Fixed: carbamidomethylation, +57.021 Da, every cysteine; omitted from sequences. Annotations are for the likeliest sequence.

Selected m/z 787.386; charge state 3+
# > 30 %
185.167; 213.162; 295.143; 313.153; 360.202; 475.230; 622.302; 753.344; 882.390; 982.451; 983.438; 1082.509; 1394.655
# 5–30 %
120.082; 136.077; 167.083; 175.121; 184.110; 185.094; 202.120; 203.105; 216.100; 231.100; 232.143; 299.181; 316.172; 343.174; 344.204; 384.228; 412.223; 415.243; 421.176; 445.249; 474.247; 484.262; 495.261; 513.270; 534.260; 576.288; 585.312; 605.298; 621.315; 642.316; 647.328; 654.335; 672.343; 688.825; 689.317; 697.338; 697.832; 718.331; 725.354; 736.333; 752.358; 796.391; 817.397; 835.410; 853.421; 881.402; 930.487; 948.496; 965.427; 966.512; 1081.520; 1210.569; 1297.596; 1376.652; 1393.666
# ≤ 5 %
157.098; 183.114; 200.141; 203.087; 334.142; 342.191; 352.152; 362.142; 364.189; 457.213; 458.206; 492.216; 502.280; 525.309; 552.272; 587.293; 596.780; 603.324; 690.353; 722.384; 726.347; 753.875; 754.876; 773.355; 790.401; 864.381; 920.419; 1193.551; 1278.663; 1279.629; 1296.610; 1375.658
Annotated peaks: 175.121 [y1]; 232.143 [y2]; 360.202 [y3]; 475.230 [y4]; 622.302 [y5]; 753.344 [y6]; 882.390 [y7]; 983.438 [y8]; 492.216 [y8²⁺]; 1082.509 [y9]; 1210.569 [y10]; 1297.596 [y11]; 1394.655 [y12]; 697.832 [y12²⁺]; 213.162 [b2]; 344.204 [b3]; 415.243 [b4]; 502.280 [b5]; 603.324 [b6]; 690.353 [b7]; 853.421 [b8]; 966.512 [b9]; 1278.663 [b12]; 342.191 [y3-H2O]; 343.174 [y3-NH3]; 458.206 [y4-NH3]; 864.381 [y7-H2O]; 965.427 [y8-H2O]; 1193.551 [y10-NH3]; 596.780 [y10-H2O²⁺]; 1376.652 [y12-H2O]; 688.825 [y12-H2O²⁺]; 689.317 [y12-NH3²⁺]; 484.262 [b5-H2O]; 585.312 [b6-H2O]; 672.343 [b7-H2O]; 835.410 [b8-H2O]; 948.496 [b9-H2O]; 185.167 [a2]; 157.098 [internal-PS-CO]; 167.083 [internal-PS-H2O]; 185.094 [internal-PS]; 203.087 [internal-MA]; 203.105 [internal-TE-CO]; 216.100 [internal-SQ]; 231.100 [internal-TE]; 295.143 [internal-PSQ-H2O]; 313.153 [internal-PSQ]; 316.172 [internal-LMA]; 334.142 [internal-TSY-H2O]; 352.152 [internal-TSY]; 362.142 [internal-TEM]; 364.189 [internal-SYL]; 412.223 [internal-PSQV]; 513.270 [internal-PSQVT]; 642.316 [internal-PSQVTE]; 120.082 [imm(F)]; 136.077 [imm(Y)]
Top candidate: VLMASTSYLPSQVTEMFN[Deamidated]QGR
Confidence: secure, 99%
Lower-ranked matches: none close
Modifications: deamidation on N18
Molecular formula: C102H162N26O34S2
Theoretical neutral mass: 2359.1188 Da
Backbone bonds with an ion: 19 of 20
Protein's organism: Homo sapiens
Measured neutral mass: 2359.136 Da
Order not fixed by the main ion series: V1-L2

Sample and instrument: Species of origin: Homo sapiens. Digestion protease: trypsin. The technique used to fragment the peptides was HCD.